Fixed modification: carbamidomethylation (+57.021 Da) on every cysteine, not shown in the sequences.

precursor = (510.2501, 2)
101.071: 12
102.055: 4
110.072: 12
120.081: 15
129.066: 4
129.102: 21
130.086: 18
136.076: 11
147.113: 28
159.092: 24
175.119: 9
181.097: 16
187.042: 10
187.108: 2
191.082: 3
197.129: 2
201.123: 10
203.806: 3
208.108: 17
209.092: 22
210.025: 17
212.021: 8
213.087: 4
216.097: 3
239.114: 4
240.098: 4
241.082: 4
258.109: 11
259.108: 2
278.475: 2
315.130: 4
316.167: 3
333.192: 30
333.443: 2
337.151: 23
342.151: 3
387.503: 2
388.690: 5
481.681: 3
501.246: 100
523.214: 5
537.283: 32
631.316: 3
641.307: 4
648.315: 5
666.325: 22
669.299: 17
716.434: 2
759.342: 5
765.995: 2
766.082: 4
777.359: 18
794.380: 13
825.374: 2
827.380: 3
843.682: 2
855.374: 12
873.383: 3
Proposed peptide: QPQEGFWK
Conf.: very strong, 99%
Modifications: none
Formula: C48H66N12O13
Monoisotopic mass: 1018.4872 Da
Precursor error: -1.6 ppm
Intensity explained: 74%
Bonds covered: 5 of 7
Species: Homo sapiens
Precursor neutral mass: 1018.486 Da
Explained peaks: 147.113 = y1 | 333.192 = y2 | 537.283 = y4 | 666.325 = y5 | 794.380 = y6 | 873.383 = b7 | 129.102 = y1-H2O | 130.086 = y1-NH3 | 316.167 = y2-NH3 | 648.315 = y5-H2O | 777.359 = y6-NH3 | 388.690 = y6-H2O^2+ | 208.108 = b2-H2O | 209.092 = b2-NH3 | 337.151 = b3-NH3 | 523.214 = b5-NH3 | 669.299 = b6-H2O | 855.374 = b7-H2O | 101.071 = a1 | 501.246 = p-H2O^2+ | 240.098 = int. QE-H2O | 258.109 = int. QE | 315.130 = int. QEG | 102.055 = imm E | 120.081 = imm F | 159.092 = imm W

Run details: This one is from Homo sapiens. The sample: strain: U2OS; material: cells; method: Q Exactive HF; fraction: F2. The protein sample was treated with trypsin for digestion. Fragmentation used: HCD.